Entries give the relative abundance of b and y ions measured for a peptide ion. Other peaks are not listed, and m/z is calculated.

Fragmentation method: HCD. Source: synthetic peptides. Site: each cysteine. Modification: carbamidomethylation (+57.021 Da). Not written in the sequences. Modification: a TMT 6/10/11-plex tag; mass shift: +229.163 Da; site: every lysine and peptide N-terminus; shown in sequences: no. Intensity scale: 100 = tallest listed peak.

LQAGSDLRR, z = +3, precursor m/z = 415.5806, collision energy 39
166.114 2% = y(2)^2+
175.119 46% = y(1)
222.656 100% = y(3)^2+
280.169 2% = y(4)^2+
323.685 1% = y(5)^2+
331.220 1% = y(2)
343.254 21% = b(1)
352.196 2% = y(6)^2+
387.714 3% = y(7)^2+
444.304 4% = y(3)
451.744 6% = y(8)^2+
471.313 26% = b(2)
535.811 3% = b(8)^2+
542.350 4% = b(3)
599.371 6% = b(4)
703.385 1% = y(6)
774.422 1% = y(7)
801.430 17% = b(6)

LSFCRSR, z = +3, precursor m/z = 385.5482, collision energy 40
175.119 79% = y(1)
209.630 4% = y(3)^2+
262.151 40% = y(2)
289.645 4% = y(4)^2+
343.254 90% = b(1)
363.179 6% = y(5)^2+
406.695 22% = y(6)^2+
418.252 2% = y(3)
430.286 100% = b(2)
577.355 12% = b(3)
737.385 2% = b(4)
812.383 4% = y(6)

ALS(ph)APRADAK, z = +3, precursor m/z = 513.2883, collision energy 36
301.207 27% = b(1)
376.276 40% = y(1)
414.291 17% = b(2)
443.769 21% = y(6)^2+
447.313 100% = y(2)
479.288 23% = y(7)^2+
562.340 42% = y(3)
633.377 75% = y(4)

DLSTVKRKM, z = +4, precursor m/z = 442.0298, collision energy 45
150.058 4% = y(1)
345.197 100% = b(1)
420.268 3% = b(7)^3+
436.613 2% = y(7)^3+
458.281 40% = b(2)
474.307 16% = y(8)^3+
507.316 22% = y(2)
545.313 32% = b(3)
551.847 16% = b(6)^2+
629.898 4% = b(7)^2+
745.429 4% = b(5)

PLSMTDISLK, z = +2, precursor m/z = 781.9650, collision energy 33
327.223 3% = b(1)
376.276 91% = y(1)
440.307 53% = b(2)
489.360 28% = y(2)
527.339 44% = b(3)
576.392 51% = y(3)
658.380 30% = b(4)
689.476 96% = y(4)
759.427 26% = b(5)
804.503 24% = y(5)
874.454 100% = b(6)
905.551 36% = y(6)
987.538 28% = b(7)
1036.591 24% = y(7)
1074.570 23% = b(8)
1123.623 34% = y(8)
1187.654 14% = b(9)
1236.707 10% = y(9)